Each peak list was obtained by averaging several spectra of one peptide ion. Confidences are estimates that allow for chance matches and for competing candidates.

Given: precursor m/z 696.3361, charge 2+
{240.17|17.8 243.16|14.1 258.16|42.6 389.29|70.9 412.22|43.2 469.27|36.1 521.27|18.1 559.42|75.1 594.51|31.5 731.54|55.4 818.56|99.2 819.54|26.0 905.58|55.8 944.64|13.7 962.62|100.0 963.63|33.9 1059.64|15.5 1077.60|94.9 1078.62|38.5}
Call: EGQDGSSTAGLLEK [high]
Modified residues: none
Intensity explained: 86%
Stretches of unproven order: E1-Q3, T8-A9, G10-L11, L12-K14
Annotated peaks: 389.29 is y3, 412.22 is b4-H2O, 469.27 is b5-H2O, 559.42 is y5, 731.54 is y7, 818.56 is y8, 819.54 is y8+i, 905.58 is y9, 944.64 is y10-H2O, 962.62 is y10, 963.63 is y10+i, 1059.64 is y11-H2O, 1077.60 is y11, 1078.62 is y11+i

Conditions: The sample derives from Zea mays. The peptide ions were fragmented by HCD. Fragments were measured at unit resolution, so match them within 0.5 m/z.